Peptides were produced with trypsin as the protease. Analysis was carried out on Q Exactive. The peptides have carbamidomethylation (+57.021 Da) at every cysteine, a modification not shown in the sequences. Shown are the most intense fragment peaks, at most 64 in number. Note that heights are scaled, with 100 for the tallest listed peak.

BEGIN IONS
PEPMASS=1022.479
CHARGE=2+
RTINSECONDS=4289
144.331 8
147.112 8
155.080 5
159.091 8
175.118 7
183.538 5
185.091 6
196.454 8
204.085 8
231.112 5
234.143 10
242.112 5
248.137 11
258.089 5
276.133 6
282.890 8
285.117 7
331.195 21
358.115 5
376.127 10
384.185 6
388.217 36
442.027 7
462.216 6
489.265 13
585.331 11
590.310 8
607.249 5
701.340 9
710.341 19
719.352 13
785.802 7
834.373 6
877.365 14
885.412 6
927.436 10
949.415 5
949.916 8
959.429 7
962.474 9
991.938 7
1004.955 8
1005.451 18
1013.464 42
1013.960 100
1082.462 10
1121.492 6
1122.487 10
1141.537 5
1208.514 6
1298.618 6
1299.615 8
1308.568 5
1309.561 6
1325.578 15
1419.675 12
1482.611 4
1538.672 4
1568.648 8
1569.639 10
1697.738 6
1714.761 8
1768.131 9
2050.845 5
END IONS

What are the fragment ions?
y1 at 147.11 | y2 at 234.14 | y3 at 331.20 | y4 at 388.22 | y5 at 489.27 | y6 at 590.31 | y7 at 719.35 | y8 at 834.37 | y9 at 962.47 | y12 at 1419.68 | y12^2 at 710.34 | b2 at 276.13 | b8 at 1082.46 | b10 at 1325.58 | b16^2 at 949.42 | y7-18 at 701.34 | y16-17^2 at 949.92 | b5-18 at 607.25 | a2 at 248.14 | prec-18^2 at 1013.46 | prec-17^2 at 1013.96 | internal-GP at 155.08 | internal-PS at 185.09 | internal-GPS at 242.11 | W immonium at 159.09

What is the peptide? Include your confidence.
QFFSDWRDKDETTGPSK
Estimated confidence: 0.99